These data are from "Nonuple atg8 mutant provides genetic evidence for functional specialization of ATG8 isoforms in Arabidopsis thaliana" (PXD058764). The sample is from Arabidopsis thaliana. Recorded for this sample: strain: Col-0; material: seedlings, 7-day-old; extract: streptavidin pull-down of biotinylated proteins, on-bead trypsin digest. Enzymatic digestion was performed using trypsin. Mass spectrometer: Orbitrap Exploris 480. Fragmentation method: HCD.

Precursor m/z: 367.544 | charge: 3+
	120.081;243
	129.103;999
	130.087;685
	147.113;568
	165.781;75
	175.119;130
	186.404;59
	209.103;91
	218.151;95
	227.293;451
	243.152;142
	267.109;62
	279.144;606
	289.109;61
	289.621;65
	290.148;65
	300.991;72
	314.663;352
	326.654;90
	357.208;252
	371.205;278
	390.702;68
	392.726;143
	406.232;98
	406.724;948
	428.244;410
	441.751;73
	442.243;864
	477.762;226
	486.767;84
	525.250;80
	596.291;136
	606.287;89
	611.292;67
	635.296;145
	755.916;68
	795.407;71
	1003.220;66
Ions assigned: y1 +K = 147.113, y2 +A = 218.151, b4^2+ = 279.144, b5^2+ +A = 314.663, b6^2+ +I = 371.205, b7^2+ +A = 406.724, b8^2+ +A = 442.243, b9^2+ +A = 477.762, y1-18 = 129.103, y1-17 = 130.087, b5-17 = 611.292, b7-17 = 795.407
Interpretation: RREDAIAAAK
How sure: secure, 99%
Mods: none; Matched intensity: 63%; Bonds covered: 6 of 9; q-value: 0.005; Order taken from the database: R1-D4